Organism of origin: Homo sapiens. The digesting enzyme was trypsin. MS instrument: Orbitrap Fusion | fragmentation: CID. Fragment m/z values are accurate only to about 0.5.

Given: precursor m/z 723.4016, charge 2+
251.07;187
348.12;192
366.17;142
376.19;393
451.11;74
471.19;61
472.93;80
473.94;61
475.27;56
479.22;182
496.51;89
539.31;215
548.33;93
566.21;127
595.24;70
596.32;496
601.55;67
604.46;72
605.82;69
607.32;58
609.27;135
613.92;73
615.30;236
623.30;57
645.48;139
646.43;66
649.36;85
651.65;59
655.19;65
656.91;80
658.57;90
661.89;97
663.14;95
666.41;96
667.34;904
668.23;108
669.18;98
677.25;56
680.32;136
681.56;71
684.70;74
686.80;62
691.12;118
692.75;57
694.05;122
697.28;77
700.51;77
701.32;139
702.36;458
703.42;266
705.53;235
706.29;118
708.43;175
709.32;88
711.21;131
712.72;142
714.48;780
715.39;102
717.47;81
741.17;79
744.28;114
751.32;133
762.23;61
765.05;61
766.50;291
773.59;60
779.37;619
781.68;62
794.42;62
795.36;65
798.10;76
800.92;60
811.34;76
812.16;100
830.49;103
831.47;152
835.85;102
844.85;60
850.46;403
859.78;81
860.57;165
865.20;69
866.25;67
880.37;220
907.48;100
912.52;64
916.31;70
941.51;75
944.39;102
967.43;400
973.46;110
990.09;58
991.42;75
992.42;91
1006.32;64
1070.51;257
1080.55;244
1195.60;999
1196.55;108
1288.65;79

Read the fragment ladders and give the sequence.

Precursor at m/z 723.4016 and 2+, hence neutral mass 1444.789 Da.

y ions, from the C-terminus, starting at water plus a proton (19.018):
y1 376.19: +357.17 = K(+229.16)
y2 539.31: +163.12 = Y
y3 596.32: +57.01 = G
y4 667.34: +71.02 = A
y5 766.50: +99.16 = V
y6 880.37: +113.87 = N
y7 967.43: +87.06 = S
y8 1080.55: +113.12 = L/I
y9 1195.60: +115.05 = D
Spacing between the final y ion and MH+: 250.20 = a gap (could be H + L/I, or S + Y, in either order)

b-ion ladder, read starting at the N-terminus, from a single proton (1.007):
b2 251.07: +250.06 = a gap (could be H + L/I, or S + Y, in either order)
b3 366.17: +115.10 = D
b4 479.22: +113.05 = L/I
b5 566.21: +86.99 = S
b6 680.32: +114.11 = N
b7 779.37: +99.05 = V
b8 850.46: +71.09 = A
b9 907.48: +57.02 = G
b10 1070.51: +163.03 = Y
Whole peptide (MH+, less water) minus the last b ion: 357.28 = K(+229.16)

These steps get as far as {250.06}DLSNVAGYK[+229.1629], leaving the gaps open. L stands for leucine or isoleucine, which have the same mass.

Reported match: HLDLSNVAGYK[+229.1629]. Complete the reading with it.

- HL: calculated 250.143, observed 250.06
Total: 1444.788 Da calculated, 1444.789 Da from the precursor.

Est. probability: 0.99
Annotation: 1195.60 y9+, 667.34 y4+, 714.48 prec-H2O++, 779.37 b7+, 596.32 y3+, 850.46 b8+, 967.43 y7+, 376.19 y1+, 766.50 y5+, 1070.51 b10+, 1080.55 y8+, 880.37 y6+, 539.31 y2+, 348.12 b3-H2O+, 251.07 b2+, 479.22 b4+, 366.17 b3+, 680.32 b6+, 751.32 a7+, 566.21 b5+, 668.23 y4+ isotope, 1196.55 y9+ isotope, 907.48 b9+, 548.33 b5-H2O+, 649.36 y4-H2O+